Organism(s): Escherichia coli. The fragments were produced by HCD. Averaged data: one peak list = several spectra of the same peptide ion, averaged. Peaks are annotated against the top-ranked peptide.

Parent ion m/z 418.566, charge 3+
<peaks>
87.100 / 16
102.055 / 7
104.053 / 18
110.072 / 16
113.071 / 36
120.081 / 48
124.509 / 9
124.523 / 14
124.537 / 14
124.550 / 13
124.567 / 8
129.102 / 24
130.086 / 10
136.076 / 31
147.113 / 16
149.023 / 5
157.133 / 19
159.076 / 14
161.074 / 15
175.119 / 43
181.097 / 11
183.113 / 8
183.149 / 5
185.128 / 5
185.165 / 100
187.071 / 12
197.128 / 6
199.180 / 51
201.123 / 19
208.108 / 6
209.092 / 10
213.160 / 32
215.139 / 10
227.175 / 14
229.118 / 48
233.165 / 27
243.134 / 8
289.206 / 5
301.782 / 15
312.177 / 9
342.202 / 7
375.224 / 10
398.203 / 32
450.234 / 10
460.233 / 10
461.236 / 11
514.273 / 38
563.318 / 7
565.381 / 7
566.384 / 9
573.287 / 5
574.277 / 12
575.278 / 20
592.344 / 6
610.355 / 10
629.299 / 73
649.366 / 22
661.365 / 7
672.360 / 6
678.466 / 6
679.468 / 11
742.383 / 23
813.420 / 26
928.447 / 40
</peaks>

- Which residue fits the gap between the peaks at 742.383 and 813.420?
  Here the gap is 71.037, a match for alanine (A) with its residue mass of 71.037.

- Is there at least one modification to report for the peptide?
  No.

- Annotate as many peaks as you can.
  110.072 immonium H | 175.119 y1 | 185.165 a2 | 213.160 b2 | 312.177 y2 | 342.202 int. LID | 514.273 y4 | 629.299 y5 | 742.383 y6 | 813.420 y7 | 928.447 y8

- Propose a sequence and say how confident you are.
  VLIDAIDTTHR, very strong

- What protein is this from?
  Iron(III) enterobactin esterase (fes, P13039), residues 230 to 240.

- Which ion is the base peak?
  m/z 185.165 is labelled a2, which refers to the first 2 residues (VL), charge 1+, minus CO.